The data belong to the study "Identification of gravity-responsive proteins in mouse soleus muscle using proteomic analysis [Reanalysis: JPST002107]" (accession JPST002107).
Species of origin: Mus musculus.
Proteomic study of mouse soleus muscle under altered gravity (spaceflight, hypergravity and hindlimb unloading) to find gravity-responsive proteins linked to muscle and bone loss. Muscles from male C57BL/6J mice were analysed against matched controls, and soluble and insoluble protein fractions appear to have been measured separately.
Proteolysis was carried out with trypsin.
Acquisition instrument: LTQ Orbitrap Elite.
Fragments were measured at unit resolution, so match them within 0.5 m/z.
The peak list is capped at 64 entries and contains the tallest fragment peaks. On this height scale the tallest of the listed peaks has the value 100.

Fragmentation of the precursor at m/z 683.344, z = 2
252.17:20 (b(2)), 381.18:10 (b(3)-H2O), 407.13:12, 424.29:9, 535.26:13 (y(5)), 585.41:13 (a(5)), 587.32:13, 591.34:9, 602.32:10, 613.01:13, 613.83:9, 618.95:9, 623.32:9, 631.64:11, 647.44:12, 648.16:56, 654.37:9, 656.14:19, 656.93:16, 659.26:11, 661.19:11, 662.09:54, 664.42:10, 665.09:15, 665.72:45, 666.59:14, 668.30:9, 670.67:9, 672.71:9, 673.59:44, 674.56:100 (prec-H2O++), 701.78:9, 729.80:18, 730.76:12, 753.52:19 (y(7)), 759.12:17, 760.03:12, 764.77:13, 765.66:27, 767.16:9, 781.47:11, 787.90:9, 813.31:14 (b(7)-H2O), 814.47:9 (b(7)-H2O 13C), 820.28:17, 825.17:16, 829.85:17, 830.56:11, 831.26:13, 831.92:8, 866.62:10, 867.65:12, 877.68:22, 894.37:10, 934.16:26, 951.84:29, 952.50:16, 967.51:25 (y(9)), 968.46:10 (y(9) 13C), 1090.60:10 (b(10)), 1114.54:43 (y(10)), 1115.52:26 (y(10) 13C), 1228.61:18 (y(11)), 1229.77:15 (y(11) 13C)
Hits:
1. HNFTLAFSTAEK (99%)
Modifications: none
Molecular formula: C62H92N16O19
Share of listed intensity explained: 30%
Cleavages seen: 6 of 11
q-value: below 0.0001
Protein: Smoothelin-like protein 1 (Smtnl1, Q99LM3)
Residues: 402-413
Organism: Mus musculus
Measured neutral mass: 1364.673 Da
Order not shown by the fragments: T4-L5, A6-F7, S8-A10, E11-K12